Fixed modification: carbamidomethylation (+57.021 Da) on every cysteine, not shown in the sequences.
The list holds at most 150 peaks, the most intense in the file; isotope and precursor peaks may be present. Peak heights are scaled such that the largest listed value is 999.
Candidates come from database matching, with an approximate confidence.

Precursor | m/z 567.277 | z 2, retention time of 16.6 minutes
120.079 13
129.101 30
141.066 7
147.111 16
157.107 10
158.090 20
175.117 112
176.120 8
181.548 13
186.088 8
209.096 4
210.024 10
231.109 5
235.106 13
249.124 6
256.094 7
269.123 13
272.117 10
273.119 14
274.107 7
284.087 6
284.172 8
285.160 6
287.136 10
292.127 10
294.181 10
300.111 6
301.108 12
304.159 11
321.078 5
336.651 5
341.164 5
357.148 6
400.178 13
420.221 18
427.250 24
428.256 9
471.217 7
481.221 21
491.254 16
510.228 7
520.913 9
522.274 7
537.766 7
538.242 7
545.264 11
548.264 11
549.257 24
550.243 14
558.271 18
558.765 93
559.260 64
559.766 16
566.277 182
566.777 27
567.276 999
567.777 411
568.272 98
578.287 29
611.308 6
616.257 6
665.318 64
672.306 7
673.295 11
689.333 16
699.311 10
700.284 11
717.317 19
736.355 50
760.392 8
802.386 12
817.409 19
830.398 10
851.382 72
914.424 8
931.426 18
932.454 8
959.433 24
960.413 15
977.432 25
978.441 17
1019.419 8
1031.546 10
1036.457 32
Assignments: p++ (567.28), p++ iso1 (567.78), y(1) (175.12), p-NH3++ (558.77), y(9) (977.43), b(9) (959.43), y(1)-NH3 (158.09), y(8) (817.41), b(7) (717.32), p-H2O++ (558.27), y(9) iso1 (978.44), y(9)-NH3 (960.41), int. NGT (273.12), y(2) (304.16), b(7)-NH3 (700.28), b(7)-H2O (699.31), b(8) (830.40), y(2)-NH3 (287.14), y(1)-H2O (157.11), y(7) (760.39), y(1) iso1 (176.12), b(9)-H2O++ (471.22), b(2)-NH3 (300.11), b(6) (616.26)
Candidate: RCGANGTIER
Confidence in the match: high
Runners-up: -
Formula: C43H76N18O16S; Theoretical neutral mass: 1132.5407 Da; Explained intensity: 62%; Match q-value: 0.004; Source protein: Mucin-5AC (MUC5AC, P98088); Protein's organism: Homo sapiens

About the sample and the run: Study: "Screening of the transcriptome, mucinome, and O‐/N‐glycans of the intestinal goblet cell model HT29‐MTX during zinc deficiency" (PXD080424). The sample was prepared from Homo sapiens. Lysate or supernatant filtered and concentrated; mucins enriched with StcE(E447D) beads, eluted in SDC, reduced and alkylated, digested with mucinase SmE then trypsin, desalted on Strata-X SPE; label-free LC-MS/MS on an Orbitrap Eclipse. The digesting enzyme was trypsin. Instrument and fragmentation method: Orbitrap Eclipse, HCD.